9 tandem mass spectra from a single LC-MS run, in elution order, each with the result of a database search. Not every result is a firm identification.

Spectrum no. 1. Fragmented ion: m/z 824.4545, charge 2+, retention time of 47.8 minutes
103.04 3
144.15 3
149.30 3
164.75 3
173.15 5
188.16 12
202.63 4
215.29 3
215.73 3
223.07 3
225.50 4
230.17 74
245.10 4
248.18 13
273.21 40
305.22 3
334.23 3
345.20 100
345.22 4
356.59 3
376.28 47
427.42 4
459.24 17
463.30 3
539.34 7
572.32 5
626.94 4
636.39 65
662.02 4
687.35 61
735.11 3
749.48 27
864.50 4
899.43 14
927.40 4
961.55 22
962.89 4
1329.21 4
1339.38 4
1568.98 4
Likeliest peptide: (tmt)-N(deam)NLDPDLPYK(tmt) 98%
Annotated peaks:
376.28  y1+
539.34  y2+
636.39  y3+
749.48  y4+
864.50  y5+
961.55  y6+
345.20  b1+
459.24  b2+
572.32  b3+
687.35  b4+
899.43  b6+
230.17  cleaved tag

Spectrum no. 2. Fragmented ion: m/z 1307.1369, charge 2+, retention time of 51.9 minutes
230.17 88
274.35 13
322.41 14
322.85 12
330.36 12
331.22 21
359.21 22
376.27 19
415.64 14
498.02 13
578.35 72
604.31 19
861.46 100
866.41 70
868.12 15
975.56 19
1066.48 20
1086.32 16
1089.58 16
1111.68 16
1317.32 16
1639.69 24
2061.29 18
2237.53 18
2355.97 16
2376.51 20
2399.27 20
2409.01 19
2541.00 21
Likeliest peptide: (tmt)-ESASFDAEISEEDIPGEW(ox)K(tmt) 75% / another sequence or form 25%
Annotated peaks:
376.27  y1+
578.35  y2+
861.46  y5+
1089.58  y7+
359.21  b1+
604.31  b4+
866.41  b6+
1066.48  b8+
331.22  a1+
230.17  cleaved tag

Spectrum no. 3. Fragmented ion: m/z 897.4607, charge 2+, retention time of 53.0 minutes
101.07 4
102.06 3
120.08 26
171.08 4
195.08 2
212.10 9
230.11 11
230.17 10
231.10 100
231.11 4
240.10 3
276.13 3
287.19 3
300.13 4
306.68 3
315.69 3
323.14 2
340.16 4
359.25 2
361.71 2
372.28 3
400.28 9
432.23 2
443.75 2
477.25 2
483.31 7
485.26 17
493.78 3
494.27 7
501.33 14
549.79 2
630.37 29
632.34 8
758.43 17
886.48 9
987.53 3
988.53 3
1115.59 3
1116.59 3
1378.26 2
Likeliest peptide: (tmt)-GLTEQQTQFTSLPD 99%
Annotated peaks:
231.10  y2+
287.19  b1+
400.28  b2+
501.33  b3+
630.37  b4+
758.43  b5+
886.48  b6+
987.53  b7+
1115.59  b8+
483.31  b3-H2O+
372.28  a2+
212.10  internal QT-H2O
230.11  internal QT
276.13  internal QF
101.07  imm Q
102.06  imm E
120.08  imm F
230.17  cleaved tag
988.53  b7+ isotope
1116.59  b8+ isotope

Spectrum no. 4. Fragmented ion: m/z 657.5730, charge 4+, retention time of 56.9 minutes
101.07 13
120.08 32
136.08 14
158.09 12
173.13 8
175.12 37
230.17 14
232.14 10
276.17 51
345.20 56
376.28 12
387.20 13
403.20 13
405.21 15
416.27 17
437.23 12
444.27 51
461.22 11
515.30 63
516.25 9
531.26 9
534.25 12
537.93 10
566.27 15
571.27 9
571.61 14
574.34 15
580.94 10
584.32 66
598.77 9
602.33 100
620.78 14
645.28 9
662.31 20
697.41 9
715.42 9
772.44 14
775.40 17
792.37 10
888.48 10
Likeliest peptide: (tmt)-DVASLGSQLQDTQELLQEETR with a calcium ion in place of two protons (+37.947 Da) (unlocalised) 90%
Annotated peaks:
175.12  y1+
276.17  y2+
405.21  y3+
534.25  y4+
662.31  y5+
775.40  y6+
888.48  y7+
345.20  b1+
444.27  b2+
515.30  b3+
602.33  b4+
715.42  b5+
772.44  b6+
158.09  y1-NH3+
387.20  y3-H2O+
516.25  y4-H2O+
645.28  y5-NH3+
584.32  b4-H2O+
697.41  b5-H2O+
416.27  a2+
574.34  a4+
101.07  imm Q
230.17  cleaved tag

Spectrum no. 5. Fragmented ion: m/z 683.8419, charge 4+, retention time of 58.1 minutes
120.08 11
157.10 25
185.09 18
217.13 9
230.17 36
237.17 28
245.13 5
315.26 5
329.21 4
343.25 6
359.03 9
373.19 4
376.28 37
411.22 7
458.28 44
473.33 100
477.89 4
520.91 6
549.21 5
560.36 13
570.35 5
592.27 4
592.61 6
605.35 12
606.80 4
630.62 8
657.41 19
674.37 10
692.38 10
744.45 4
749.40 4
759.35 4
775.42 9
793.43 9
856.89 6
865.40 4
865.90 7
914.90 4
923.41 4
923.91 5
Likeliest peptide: (tmt)-IDFSTPFQVEEVDDVSPSPK(tmt) plus a calcium ion in place of two protons (+37.947 Da), site not determined 90%
Annotated peaks:
376.28  y1+
473.33  y2+
237.17  y2++
560.36  y3+
657.41  y4+
329.21  y4++
744.45  y5+
343.25  b1+
458.28  b2+
605.35  b3+
692.38  b4+
793.43  b5+
674.37  b4-H2O+
775.42  b5-H2O+
315.26  a1+
157.10  internal SP-CO
185.09  internal SP
217.13  internal PF-CO
245.13  internal PF
373.19  internal PFQ
120.08  imm F
230.17  cleaved tag

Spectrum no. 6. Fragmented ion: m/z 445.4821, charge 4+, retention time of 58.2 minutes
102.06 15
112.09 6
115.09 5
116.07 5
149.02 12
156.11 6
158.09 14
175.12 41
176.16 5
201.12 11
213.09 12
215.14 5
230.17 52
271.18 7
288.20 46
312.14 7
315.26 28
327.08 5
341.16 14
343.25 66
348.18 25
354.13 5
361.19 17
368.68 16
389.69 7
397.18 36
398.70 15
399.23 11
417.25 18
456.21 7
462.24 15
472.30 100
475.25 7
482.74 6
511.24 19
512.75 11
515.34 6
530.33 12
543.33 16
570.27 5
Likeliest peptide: no confident match

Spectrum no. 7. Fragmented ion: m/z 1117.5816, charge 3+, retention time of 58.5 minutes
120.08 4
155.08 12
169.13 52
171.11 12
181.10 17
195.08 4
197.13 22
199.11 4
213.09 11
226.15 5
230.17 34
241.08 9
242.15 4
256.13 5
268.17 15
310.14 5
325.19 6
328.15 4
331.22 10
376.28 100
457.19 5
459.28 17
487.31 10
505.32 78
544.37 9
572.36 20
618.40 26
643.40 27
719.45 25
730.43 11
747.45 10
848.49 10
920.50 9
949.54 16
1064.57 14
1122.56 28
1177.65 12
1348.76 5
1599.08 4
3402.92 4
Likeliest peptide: (tmt)-TQLASW(kyn)SDPTEETGPVAGILDTETLEK(tmt) 90%
Annotated peaks:
376.28  y1+
505.32  y2+
618.40  y3+
719.45  y4+
848.49  y5+
949.54  y6+
1064.57  y7+
1177.65  y8+
331.22  b1+
459.28  b2+
572.36  b3+
643.40  b4+
730.43  b5+
920.50  b6+
1122.56  b8+
487.31  y2-H2O+
544.37  a3+
155.08  internal GP
169.13  internal PV-CO
171.11  internal VA
181.10  internal PT-H2O
197.13  internal PV
199.11  internal PT
213.09  internal DP
242.15  internal QL
256.13  internal TGP
268.17  internal PVA
310.14  internal PTE-H2O
325.19  internal GPVA
328.15  internal PTE
457.19  internal PTEE
230.17  cleaved tag

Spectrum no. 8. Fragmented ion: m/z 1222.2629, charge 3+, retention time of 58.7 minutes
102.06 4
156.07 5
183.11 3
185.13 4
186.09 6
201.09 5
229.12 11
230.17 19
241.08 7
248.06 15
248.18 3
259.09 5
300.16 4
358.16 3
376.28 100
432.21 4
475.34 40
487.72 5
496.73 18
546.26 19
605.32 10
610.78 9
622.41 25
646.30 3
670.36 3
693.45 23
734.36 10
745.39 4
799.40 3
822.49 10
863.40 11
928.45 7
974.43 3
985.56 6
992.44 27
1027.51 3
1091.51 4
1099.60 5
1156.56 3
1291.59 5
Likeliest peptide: (tmt)-LTEDEVEK(succ)LM(ox)AGQEDSNGC(cam)INYEAFVK(tmt) as its M+1 isotope 35% / (tmt)-LTEDEVEK(succ)LM(ox)AGQEDSN(deam)GC(cam)INYEAFVK(tmt) 5% / another sequence or form 60%
Either deamidation, or the instrument picked a heavier isotope.
Annotated peaks for the leading candidate:
376.28  y1+
475.34  y2+
622.41  y3+
693.45  y4+
822.49  y5+
985.56  y6+
1099.60  y7+
670.36  b4-H2O+
799.40  b5-H2O+
1027.51  b7-H2O+
186.09  internal GQ
201.09  internal EA
229.12  internal EV
358.16  internal EK(succ)
102.06  imm E
230.17  cleaved tag

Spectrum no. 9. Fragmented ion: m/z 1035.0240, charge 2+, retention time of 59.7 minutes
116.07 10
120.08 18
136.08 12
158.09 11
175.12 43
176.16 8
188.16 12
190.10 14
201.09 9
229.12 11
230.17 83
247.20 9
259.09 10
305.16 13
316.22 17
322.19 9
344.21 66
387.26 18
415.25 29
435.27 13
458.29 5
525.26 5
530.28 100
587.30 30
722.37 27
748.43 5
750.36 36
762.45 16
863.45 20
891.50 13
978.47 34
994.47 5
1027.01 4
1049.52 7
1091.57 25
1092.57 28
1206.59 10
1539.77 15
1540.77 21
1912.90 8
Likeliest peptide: (tmt)-NADGYIDAEELAE(me)IFR 50% / (tmt)-NADGYIDAEE(me)LAEIFR 35% / another sequence or form 15%
These differ only in where the modification sits.
Annotated peaks for the leading candidate:
175.12  y1+
322.19  y2+
435.27  y3+
762.45  y6+
891.50  y7+
1091.57  y9+
1206.59  y10+
1539.77  y13+
344.21  b1+
415.25  b2+
530.28  b3+
587.30  b4+
750.36  b5+
863.45  b6+
978.47  b7+
1049.52  b8+
158.09  y1-NH3+
305.16  y2-NH3+
316.22  a1+
387.26  a2+
722.37  a5+
201.09  internal AE
229.12  internal ID
259.09  internal EE
120.08  imm F
136.08  imm Y
230.17  cleaved tag
1092.57  y9+ isotope
1540.77  y13+ isotope

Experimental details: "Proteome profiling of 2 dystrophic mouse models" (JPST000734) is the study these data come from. The biological source of the sample is Mus musculus. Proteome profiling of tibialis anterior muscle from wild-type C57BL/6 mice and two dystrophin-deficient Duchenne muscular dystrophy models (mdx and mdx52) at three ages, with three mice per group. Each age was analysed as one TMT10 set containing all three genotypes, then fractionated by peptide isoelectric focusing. Sample details: strain: C57BL/6 background; material: tibialis anterior muscle; health: mixed: healthy and Duchenne muscular dystrophy models; time: 16 weeks of age; multiplexed genotypes: wild type, mdx, mdx52 (3 mice each); fraction: IEF fraction 04. Protease used: trypsin. Data were collected with HCD fragmentation on Q Exactive.